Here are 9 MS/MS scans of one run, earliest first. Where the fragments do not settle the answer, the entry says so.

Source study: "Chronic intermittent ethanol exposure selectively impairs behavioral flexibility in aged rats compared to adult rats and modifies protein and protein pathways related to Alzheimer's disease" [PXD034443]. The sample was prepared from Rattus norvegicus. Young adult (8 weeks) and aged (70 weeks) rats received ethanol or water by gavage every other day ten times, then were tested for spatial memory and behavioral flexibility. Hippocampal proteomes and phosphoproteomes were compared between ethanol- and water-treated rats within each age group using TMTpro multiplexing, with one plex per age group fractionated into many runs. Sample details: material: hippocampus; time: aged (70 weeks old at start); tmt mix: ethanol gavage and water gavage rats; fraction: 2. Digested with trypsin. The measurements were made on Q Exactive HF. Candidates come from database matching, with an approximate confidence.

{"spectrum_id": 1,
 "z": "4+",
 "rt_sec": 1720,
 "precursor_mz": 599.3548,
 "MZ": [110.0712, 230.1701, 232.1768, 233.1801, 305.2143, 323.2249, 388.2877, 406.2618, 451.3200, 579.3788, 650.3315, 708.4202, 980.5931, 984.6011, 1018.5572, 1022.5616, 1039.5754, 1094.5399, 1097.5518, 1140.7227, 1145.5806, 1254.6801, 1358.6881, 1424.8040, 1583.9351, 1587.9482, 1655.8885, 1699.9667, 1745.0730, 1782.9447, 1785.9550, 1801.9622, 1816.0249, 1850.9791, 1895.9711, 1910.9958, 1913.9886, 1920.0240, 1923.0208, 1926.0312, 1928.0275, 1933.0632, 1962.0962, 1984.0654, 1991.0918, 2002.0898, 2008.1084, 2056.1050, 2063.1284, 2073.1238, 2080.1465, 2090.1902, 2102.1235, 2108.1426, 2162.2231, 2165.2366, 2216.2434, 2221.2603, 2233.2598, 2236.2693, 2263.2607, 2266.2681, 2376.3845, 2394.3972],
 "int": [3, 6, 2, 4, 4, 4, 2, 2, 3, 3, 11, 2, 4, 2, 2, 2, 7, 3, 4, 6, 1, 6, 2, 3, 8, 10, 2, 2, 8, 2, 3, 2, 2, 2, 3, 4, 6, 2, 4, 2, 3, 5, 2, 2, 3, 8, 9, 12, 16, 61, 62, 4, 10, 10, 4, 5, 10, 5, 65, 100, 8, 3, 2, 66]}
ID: [+304.2071]-TEN[+0.9840]GK[+304.2071]DK[+304.2071]EQK[+304.2071] [highly likely, 85%]; other [less likely, 15%]
Elemental formula: C79[13C]28H180N18[15N]8O33; Share of listed intensity explained: 18%; Order not fixed by the main ion series: E2-N3, G4-D6
Fragment matches: cleaved tag at 305.2143; b1+ at 406.2618; y1+ at 451.3200; y2+ at 579.3788; b3+ at 650.3315; y3+ at 708.4202; y4+ at 1140.7227; b6+ at 1254.6801; y7+ at 1745.0730; b8+ at 1816.0249; precursor+ at 2394.3972

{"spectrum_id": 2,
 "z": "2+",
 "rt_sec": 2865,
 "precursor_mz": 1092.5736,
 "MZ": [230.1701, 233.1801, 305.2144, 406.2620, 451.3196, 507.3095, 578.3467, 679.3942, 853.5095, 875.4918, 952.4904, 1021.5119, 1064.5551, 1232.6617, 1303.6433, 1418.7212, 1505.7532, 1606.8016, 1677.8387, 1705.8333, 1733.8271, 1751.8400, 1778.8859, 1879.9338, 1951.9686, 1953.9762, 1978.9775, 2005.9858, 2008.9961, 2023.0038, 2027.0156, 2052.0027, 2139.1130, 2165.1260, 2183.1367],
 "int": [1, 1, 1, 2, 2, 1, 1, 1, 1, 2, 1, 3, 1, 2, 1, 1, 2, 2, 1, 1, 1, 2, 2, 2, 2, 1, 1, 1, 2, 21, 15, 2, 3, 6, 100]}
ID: no reliable match

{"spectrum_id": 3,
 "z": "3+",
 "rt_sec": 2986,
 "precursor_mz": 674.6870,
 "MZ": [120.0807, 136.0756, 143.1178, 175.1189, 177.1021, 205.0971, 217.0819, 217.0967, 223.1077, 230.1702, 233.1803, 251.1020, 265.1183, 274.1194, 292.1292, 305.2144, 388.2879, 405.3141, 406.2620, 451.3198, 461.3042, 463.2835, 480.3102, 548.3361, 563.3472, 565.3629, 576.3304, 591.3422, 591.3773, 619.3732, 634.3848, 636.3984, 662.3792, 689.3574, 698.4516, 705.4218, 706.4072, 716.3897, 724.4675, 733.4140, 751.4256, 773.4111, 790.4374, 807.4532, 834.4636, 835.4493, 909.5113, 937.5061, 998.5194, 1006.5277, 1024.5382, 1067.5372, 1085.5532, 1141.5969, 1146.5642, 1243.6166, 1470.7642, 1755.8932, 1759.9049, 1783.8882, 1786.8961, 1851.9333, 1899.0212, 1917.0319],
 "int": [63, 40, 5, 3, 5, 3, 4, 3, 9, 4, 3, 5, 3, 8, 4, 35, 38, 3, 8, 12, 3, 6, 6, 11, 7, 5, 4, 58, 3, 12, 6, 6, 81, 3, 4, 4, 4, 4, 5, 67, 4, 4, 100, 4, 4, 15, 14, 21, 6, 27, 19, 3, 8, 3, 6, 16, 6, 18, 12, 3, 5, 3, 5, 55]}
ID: no reliable match

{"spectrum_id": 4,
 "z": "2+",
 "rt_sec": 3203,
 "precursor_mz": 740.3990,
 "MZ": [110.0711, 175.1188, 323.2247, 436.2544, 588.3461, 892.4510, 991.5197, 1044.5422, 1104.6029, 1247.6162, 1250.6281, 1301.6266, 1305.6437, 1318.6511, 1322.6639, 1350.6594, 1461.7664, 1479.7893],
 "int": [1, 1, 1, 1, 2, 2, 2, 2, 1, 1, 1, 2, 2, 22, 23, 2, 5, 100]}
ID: [+304.2071]-MNVNEVISNR [highly likely, 90%]
Elemental formula: C55[13C]7H107N17[15N]2O20S; Share of listed intensity explained: 65%; From protein: Fumarate hydratase, mitochondrial (Fh, P14408); Order not fixed by the main ion series: N2-E5, S8-N9
Fragment matches: y1+ at 175.1188; b1+ at 436.2544; y5+ at 588.3461; b5+ at 892.4510; b6+ at 991.5197; y9+ at 1044.5422; b7+ at 1104.6029; precursor+ at 1479.7893

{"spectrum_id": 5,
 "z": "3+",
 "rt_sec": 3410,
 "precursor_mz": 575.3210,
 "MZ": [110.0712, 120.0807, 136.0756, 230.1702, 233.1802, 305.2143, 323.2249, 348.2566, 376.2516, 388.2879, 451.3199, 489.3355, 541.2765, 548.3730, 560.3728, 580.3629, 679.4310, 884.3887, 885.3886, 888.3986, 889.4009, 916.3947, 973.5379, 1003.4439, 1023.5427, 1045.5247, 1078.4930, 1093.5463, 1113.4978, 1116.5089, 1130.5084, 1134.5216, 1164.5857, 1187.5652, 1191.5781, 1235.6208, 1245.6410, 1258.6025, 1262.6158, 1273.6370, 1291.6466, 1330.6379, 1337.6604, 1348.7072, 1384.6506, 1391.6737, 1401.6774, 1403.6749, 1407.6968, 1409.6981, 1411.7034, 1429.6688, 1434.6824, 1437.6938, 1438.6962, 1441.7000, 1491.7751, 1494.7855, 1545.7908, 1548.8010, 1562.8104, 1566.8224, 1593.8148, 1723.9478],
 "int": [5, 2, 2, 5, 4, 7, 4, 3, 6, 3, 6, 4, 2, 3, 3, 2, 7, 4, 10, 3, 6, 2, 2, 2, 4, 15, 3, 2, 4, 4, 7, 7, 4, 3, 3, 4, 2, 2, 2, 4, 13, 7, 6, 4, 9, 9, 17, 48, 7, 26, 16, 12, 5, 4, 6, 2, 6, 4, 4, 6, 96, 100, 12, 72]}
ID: [+304.2071]-ALAAGGYDVEK[+304.2071], carrying a sodium ion in place of a proton (+21.982 Da) at an undetermined site [about even, 40%]; other [about even, 60%]
Fragment matches: immonium Y at 136.0756; cleaved tag at 305.2143; a1+ at 348.2566; b1+ at 376.2516; y1+ at 451.3199; b2+ at 489.3355; b3+ at 560.3728; y2+ at 580.3629; y3+ at 679.4310; b8+ at 1045.5247; y7+ at 1093.5463; y8+ at 1164.5857; y9+ at 1235.6208; a10+ at 1245.6410; b10+ at 1273.6370; y10+ at 1348.7072; precursor+ at 1723.9478

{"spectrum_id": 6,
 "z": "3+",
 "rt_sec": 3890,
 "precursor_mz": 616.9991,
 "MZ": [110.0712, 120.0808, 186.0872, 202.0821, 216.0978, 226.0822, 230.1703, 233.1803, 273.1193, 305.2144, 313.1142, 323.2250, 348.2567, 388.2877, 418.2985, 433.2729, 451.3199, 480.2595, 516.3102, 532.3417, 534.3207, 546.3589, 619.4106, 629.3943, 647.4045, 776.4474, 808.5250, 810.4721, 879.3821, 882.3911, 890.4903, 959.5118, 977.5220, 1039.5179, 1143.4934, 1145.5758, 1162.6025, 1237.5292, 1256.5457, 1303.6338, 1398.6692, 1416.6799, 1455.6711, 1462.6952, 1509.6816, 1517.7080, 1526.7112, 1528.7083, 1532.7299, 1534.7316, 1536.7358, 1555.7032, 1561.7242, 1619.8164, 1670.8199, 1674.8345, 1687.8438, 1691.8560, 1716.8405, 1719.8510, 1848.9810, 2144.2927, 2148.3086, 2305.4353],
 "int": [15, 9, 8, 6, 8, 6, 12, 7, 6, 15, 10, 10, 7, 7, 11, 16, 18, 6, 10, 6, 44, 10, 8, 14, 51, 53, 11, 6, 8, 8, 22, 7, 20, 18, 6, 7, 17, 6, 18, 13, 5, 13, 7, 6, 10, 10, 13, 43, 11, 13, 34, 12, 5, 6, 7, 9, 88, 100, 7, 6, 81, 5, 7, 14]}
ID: [+304.2071]-IQPQMDMVEK[+304.2071], carrying a sodium ion in place of a proton (+21.982 Da) at an undetermined site [less likely, 25%]; other [more likely than not, 75%]
Fragment matches: cleaved tag at 305.2144; b1+ at 418.2985; y1+ at 451.3199; b2+ at 546.3589; y4+ at 810.4721; b6+ at 1039.5179; y8+ at 1303.6338; b9+ at 1398.6692; precursor+ at 1848.9810

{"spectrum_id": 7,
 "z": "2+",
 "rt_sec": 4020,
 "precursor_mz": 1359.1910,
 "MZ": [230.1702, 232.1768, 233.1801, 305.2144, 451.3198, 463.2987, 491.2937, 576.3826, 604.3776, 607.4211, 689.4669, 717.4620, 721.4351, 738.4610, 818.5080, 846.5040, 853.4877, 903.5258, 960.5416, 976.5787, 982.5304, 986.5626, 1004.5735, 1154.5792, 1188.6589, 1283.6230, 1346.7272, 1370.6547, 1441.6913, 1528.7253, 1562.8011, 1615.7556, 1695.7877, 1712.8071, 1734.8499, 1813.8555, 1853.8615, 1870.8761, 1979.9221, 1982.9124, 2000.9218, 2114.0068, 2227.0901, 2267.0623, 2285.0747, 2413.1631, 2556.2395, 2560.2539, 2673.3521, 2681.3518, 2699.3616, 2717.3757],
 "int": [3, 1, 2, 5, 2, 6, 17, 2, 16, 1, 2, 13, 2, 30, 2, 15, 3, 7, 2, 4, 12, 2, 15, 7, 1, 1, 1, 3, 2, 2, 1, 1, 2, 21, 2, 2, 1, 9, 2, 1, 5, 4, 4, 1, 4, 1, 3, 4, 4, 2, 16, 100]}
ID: [+304.2071]-WLLEGTPSSASEGDEDMRK[+304.2071] as its M+1 isotope [almost certain, 99%]
Elemental formula: C104[13C]14H188N26[15N]4O40S; Share of listed intensity explained: 57%; From protein: Paralemmin-1 (Palm, Q920Q0); Order not fixed by the main ion series: G13-D14
Fragment matches: cleaved tag at 305.2144; y1+ at 451.3198; a1+ at 463.2987; b1+ at 491.2937; a2+ at 576.3826; b2+ at 604.3776; y2+ at 607.4211; a3+ at 689.4669; b3+ at 717.4620; y3-NH3+ at 721.4351; y3+ at 738.4610; a4+ at 818.5080; b4+ at 846.5040; y4+ at 853.4877; b5+ at 903.5258; a6+ at 976.5787; y5+ at 982.5304; b6-H2O+ at 986.5626; b6+ at 1004.5735; y7+ at 1154.5792; b8+ at 1188.6589; y8+ at 1283.6230; b10+ at 1346.7272; y9+ at 1370.6547; y10+ at 1441.6913; y11+ at 1528.7253; b12+ at 1562.8011; y12+ at 1615.7556; y13-NH3+ at 1695.7877; y13+ at 1712.8071; b14+ at 1734.8499; y14+ at 1813.8555; y15-NH3+ at 1853.8615; y15+ at 1870.8761

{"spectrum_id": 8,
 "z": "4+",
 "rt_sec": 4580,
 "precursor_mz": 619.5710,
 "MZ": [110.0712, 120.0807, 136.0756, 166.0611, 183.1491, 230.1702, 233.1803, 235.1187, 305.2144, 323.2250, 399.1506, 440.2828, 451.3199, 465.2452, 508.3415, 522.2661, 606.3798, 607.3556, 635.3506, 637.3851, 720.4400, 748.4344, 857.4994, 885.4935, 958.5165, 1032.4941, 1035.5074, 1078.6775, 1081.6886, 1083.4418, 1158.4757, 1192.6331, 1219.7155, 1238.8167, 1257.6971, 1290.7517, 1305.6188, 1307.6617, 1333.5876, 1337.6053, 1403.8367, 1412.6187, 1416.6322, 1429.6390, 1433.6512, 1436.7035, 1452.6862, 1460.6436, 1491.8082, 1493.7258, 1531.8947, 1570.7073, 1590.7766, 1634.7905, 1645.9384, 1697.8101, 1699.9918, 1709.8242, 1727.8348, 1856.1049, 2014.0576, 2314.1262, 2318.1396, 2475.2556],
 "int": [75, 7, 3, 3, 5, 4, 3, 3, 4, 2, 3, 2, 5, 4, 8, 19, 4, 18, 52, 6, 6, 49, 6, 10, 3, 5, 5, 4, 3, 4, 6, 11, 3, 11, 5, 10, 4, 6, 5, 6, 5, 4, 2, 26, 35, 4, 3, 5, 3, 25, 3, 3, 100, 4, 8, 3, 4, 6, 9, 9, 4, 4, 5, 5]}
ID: [+304.2071]-C[+57.0215]GIIHPGEDFLC[+57.0215]LEGK[+304.2071], carrying a sodium ion in place of a proton (+21.982 Da) at an undetermined site [about even, 45%]; [+304.2071]-C[+57.0215]GILHPGEDFLC[+57.0215]LEGK[+304.2071] plus a sodium ion in place of a proton (+21.982 Da), site not determined [about even, 45%]
Fragment matches for the first candidate: immonium H at 110.0712; immonium F at 120.0807; internal-HP at 235.1187; cleaved tag at 305.2144; y1+ at 451.3199; b1+ at 465.2452; y2+ at 508.3415; b2+ at 522.2661; a3+ at 607.3556; b3+ at 635.3506; y3+ at 637.3851; a4+ at 720.4400; b4+ at 748.4344; a5+ at 857.4994; b5+ at 885.4935; b9+ at 1305.6188; y8+ at 1307.6617; y9+ at 1436.7035; b10+ at 1452.6862; y10+ at 1493.7258; y11+ at 1590.7766; y12-H2O+ at 1709.8242; y12+ at 1727.8348; precursor+ at 2475.2556

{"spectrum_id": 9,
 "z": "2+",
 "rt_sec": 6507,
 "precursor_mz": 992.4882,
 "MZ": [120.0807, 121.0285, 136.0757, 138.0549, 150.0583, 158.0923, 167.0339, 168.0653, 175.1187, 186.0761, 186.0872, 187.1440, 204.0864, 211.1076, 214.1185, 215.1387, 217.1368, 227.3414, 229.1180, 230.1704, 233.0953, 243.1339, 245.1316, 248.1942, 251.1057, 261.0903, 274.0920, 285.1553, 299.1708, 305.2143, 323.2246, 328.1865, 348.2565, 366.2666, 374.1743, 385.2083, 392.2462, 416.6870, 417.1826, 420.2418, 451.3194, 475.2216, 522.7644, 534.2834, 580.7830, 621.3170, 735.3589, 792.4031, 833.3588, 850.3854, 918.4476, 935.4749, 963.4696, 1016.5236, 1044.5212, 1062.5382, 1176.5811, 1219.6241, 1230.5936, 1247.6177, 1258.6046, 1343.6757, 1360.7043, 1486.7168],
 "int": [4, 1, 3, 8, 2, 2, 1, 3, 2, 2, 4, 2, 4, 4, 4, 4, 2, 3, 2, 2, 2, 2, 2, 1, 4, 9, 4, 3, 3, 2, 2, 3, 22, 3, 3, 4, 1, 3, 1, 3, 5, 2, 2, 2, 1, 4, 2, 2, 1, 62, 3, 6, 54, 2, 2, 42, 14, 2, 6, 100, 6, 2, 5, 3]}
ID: [+304.2071]-N[+0.9840]NSNDIVNAIMELTM [highly likely, 90%]; [+304.2071]-NN[+0.9840]SNDIVNAIMELTM [less likely, 10%]
Elemental formula: C76[13C]7H139N19[15N]2O30S2; Share of listed intensity explained: 79%; Order not fixed by the main ion series: M11-L13
Fragment matches for the first candidate: y1+ at 150.0583; internal-NA-CO at 158.0923; internal-NA at 186.0872; internal-LT-CO at 187.1440; internal-VN at 214.1185; internal-LT at 215.1387; internal-IM-CO at 217.1368; internal-DI at 229.1180; y2-H2O+ at 233.0953; internal-EL at 243.1339; internal-IM at 245.1316; y2+ at 251.1057; internal-ME at 261.0903; internal-VNA at 285.1553; internal-NAI at 299.1708; cleaved tag at 305.2143; internal-DIV at 328.1865; internal-IME at 374.1743; a1+ at 392.2462; b1+ at 420.2418; y4-H2O+ at 475.2216; b2+ at 534.2834; b3+ at 621.3170; b4+ at 735.3589; b5-NH3+ at 833.3588; b5+ at 850.3854; a6+ at 935.4749; b6+ at 963.4696; b7-H2O+ at 1044.5212; b7+ at 1062.5382; b8+ at 1176.5811; a9+ at 1219.6241; b9-NH3+ at 1230.5936; b9+ at 1247.6177; b10-NH3+ at 1343.6757; b10+ at 1360.7043